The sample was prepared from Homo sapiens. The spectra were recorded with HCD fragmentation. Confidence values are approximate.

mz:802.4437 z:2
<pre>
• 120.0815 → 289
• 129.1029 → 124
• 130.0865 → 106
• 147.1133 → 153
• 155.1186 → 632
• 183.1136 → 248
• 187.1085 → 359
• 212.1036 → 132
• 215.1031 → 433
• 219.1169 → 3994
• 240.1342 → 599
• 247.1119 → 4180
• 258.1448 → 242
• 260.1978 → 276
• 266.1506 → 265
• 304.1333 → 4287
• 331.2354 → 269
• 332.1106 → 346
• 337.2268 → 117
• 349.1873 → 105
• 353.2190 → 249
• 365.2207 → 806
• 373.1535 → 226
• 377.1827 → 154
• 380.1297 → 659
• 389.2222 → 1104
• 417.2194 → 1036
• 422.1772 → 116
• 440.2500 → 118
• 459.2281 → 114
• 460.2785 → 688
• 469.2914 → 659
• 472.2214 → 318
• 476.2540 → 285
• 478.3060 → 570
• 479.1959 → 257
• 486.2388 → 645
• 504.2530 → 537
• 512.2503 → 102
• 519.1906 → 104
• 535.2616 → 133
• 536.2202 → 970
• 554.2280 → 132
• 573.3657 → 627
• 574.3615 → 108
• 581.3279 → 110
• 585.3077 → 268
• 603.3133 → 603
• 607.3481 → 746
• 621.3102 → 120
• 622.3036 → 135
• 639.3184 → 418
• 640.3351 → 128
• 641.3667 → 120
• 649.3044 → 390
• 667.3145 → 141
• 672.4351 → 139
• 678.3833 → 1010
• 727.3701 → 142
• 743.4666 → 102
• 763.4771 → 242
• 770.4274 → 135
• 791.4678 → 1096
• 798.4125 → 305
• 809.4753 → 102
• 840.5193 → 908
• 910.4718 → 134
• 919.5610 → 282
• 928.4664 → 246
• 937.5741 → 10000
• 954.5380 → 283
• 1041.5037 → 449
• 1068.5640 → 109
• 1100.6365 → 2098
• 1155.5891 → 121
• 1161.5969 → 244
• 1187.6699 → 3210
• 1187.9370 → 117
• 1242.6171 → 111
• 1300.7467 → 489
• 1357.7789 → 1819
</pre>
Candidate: M[Oxidation]VGLSYPPAVIEALK
Assignment confidence: near certain
Modifications: oxidation on M1
Error: +2.3 ppm
Backbone bonds with an ion: 13 of 14
Protein match: Dual specificity calcium/calmodulin-dependent 3',5'-cyclic nucleotide phosphodiesterase 1C (PDE1C, Q14123)
Protein's organism: Homo sapiens
Neutral mass: 1602.873 Da
Fragment matches: y9 at 937.5741; b3 at 304.1333; b2 at 247.1119; a2 at 219.1169; y11 at 1187.6699; y10 at 1100.6365; y13 at 1357.7789; a4 at 389.2222; b4 at 417.2194; y8 at 840.5193; int PPAV at 365.2207; int PPAVIE at 607.3481; y4 at 460.2785; y9^2 at 469.2914; b5-18 at 486.2388; y5 at 573.3657; b6-64 at 603.3133; b3-64 at 240.1342; int PPAVI at 478.3060; b5 at 504.2530; y12 at 1300.7467; a6 at 639.3184; b6-18 at 649.3044; a5 at 476.2540; y9-18 at 919.5610; y2 at 260.1978; y3 at 331.2354; int PPA at 266.1506; b4-64 at 353.2190; b2-64 at 183.1136; int GLS at 258.1448; y1 at 147.1133; b6 at 667.3145; y6 at 672.4351; y1-18 at 129.1029; b5-64 at 440.2500; int PAVIEA at 581.3279; y1-17 at 130.0865; y7 at 743.4666